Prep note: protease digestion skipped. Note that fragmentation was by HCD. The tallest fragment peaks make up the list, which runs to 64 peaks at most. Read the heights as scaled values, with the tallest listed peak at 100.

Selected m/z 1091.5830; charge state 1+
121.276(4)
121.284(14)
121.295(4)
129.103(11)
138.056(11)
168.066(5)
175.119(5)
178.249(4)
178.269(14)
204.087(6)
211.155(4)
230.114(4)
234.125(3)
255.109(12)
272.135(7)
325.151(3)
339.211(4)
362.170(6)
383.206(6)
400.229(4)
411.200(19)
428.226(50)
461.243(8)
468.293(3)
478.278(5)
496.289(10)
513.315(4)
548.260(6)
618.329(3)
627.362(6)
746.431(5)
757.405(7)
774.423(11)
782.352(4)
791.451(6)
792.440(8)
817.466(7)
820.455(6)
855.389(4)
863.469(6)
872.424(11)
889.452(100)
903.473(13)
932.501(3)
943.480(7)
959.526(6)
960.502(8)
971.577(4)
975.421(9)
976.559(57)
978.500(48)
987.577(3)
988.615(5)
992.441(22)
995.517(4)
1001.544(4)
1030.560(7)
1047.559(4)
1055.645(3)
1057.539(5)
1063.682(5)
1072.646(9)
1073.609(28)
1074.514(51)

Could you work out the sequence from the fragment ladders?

Precursor m/z = 1091.5830, charge = 1+, neutral mass = 1090.576 Da.

Series: b; read from: N-terminus; start: a proton (1.007):
b2 272.135: +271.128 = a gap, perhaps D + R
b3 400.229: +128.094 = K
b4 513.315: +113.086 = L/I
b5 627.362: +114.047 = N
b6 774.423: +147.061 = F
b7 889.452: +115.029 = D
b8 960.502: +71.050 = A
From the final b ion to the whole peptide (MH+ minus water): 113.07 = L/I

These steps get as far as <271.128>KLNFDAL, leaving the gaps open. Leu and Ile weigh the same, so both are written L.

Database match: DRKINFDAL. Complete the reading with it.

DR accounts for the 271.128 gap (calc. 271.128).
Calculated mass 1090.577 Da; observed 1090.576 Da.

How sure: 0.99
Ion assignments:
  272.135 b(2)
  400.229 b(3)
  496.289 b(4)-NH3
  513.315 b(4)
  627.362 b(5)
  746.431 a(6)
  757.405 b(6)-NH3
  774.423 b(6)
  820.455 y(7)
  872.424 b(7)-NH3
  889.452 b(7)
  932.501 a(8)
  959.526 y(8)-NH3
  960.502 b(8)
  976.559 y(8)